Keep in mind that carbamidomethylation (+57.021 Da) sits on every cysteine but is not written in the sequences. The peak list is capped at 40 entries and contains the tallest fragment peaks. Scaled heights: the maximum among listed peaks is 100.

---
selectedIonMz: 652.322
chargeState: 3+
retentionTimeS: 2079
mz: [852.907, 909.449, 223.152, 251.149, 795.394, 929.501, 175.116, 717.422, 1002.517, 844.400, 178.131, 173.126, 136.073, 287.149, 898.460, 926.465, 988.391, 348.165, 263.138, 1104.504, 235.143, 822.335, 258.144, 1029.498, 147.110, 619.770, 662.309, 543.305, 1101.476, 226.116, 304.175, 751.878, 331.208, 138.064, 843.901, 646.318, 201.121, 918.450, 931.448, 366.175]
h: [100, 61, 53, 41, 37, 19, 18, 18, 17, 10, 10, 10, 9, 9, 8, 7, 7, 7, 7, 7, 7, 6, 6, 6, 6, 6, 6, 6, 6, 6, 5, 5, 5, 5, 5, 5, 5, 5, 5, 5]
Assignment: HLDSSSNERPDISTIQR (prob. 99%)
Elemental formula: C79H131N27O31; Matched intensity: 73%; Bond coverage: 8 of 16; Organism: Sparus aurata; Precursor neutral mass: 1953.944 Da; Residues whose order the peaks leave open: S5-E8, P10-D11, I12-Q16
Peak assignments: 175.12 (y_1) | 717.42 (y_6) | 929.50 (y_8) | 543.31 (y_9++) | 751.88 (y_13++) | 795.39 (y_14++) | 852.91 (y_15++) | 909.45 (y_16++) | 251.15 (b_2) | 366.18 (b_3) | 619.77 (b_11++) | 843.90 (y_15-H2O++) | 844.40 (y_15-NH3++) | 348.17 (b_3-H2O) | 223.15 (a_2) | 646.32 (precursor-H2O+++) | 173.13 (IS-CO internal) | 201.12 (IS internal)

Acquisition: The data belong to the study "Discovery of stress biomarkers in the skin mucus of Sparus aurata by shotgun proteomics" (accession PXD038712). Origin (species): Sparus aurata. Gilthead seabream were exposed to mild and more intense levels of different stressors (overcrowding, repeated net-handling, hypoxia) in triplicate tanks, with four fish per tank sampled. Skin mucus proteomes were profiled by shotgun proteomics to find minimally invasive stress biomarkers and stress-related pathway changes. Experimental condition: material: skin mucus; treatment: hypoxia. Digestion of the proteins employed trypsin. Acquisition instrument: Q Exactive.